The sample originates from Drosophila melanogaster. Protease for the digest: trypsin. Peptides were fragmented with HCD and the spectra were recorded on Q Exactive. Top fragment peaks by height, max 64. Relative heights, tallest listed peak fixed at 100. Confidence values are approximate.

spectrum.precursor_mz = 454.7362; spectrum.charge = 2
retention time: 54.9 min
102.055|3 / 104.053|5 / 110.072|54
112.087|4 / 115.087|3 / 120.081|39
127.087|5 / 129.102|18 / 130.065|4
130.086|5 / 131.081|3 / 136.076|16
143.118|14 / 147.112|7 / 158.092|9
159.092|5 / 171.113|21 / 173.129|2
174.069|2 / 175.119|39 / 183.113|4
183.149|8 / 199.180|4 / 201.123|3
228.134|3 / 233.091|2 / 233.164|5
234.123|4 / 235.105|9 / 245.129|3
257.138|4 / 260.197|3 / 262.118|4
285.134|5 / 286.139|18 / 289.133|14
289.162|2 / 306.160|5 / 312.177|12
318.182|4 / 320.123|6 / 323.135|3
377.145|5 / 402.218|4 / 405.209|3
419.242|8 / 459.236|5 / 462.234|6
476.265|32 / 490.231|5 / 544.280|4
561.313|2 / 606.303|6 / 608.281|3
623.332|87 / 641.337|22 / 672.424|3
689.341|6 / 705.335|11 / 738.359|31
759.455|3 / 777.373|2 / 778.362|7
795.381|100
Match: IGDFGLMR
How sure: almost certain, 99%
Modifications: none | Molecular formula: C40H65N11O11S | Precursor mass error: -0.8 ppm | Intensity explained: 65% | Backbone bonds with an ion: 7 of 7 | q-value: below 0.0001 | Protein match: Activated Cdc42 kinase Ack (Ack, Q9VZI2) | Location: 266-273 | Taxon: Drosophila melanogaster | Precursor neutral mass: 907.458 Da
Fragment annotation:
y1 175.119
y2 306.160
y3 419.242
y4 476.265
y5 623.332
y6 738.359
y7 795.381
b2 171.113
b3 286.139
b5 490.231
y1-NH3 158.092
y2-NH3 289.133
y3-NH3 402.218
y4-NH3 459.236
y5-NH3 606.303
y7-H2O 777.373
y7-NH3 778.362
a2 143.118
a5 462.234
internal LM 245.129
internal FGL 318.182
internal GDF 320.123
internal GDFG 377.145
immonium M 104.053
immonium R-NH3 112.087
immonium F 120.081